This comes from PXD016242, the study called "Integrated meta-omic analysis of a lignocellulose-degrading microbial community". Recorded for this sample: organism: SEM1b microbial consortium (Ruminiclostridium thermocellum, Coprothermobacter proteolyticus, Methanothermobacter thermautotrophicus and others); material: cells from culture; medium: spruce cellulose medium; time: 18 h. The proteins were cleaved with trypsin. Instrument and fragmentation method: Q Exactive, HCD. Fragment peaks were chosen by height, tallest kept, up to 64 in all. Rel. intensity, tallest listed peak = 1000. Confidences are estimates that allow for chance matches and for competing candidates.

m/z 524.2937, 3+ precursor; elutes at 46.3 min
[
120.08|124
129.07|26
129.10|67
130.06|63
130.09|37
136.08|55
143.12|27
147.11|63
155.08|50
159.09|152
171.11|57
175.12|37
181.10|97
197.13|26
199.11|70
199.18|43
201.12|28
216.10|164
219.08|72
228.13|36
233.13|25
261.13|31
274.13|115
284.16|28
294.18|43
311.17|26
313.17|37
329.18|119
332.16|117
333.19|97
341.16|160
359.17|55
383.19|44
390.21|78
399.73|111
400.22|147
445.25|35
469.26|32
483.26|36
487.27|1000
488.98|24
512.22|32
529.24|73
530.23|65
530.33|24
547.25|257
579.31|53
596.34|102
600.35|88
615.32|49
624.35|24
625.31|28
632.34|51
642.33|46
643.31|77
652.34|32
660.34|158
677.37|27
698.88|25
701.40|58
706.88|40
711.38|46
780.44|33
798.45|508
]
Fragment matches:
129.10: y1-H2O
130.09: y1-NH3
147.11: y1
155.08: int(PG)
159.09: immonium W
171.11: int(PT-CO)
181.10: int(PT-H2O)
199.11: int(PT)
216.10: b2
219.08: int(AM(ox))
228.13: int(NL)
233.13: int(M(ox)L-CO)
261.13: int(M(ox)L)
311.17: b3-H2O
329.18: b3
332.16: int(LAM(ox))
333.19: y2
341.16: int(PGW)
383.19: b4-NH3
390.21: y3
399.73: y7++
400.22: b4
445.25: int(LAM(ox)L)
469.26: y4-H2O
483.26: b5-CH4SO
487.27: y4
529.24: b5-H2O
530.23: b5-NH3
547.25: b5
596.34: b6-CH4SO
600.35: y5
632.34: a6
642.33: b6-H2O
643.31: b6-NH3
652.34: int(PTIPGW)
660.34: b6
701.40: y6
780.44: y7-H2O
798.45: y7
Plausible peptides:
1. TNLAM(ox)LIPTIPGWK	99%
Modified residues: oxidation on M5
Elemental formula: C73H119N17O19S
Cleavages seen: 12 of 13
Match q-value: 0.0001
Measured neutral mass: 1569.859 Da
Stretches of unproven order: T1-N2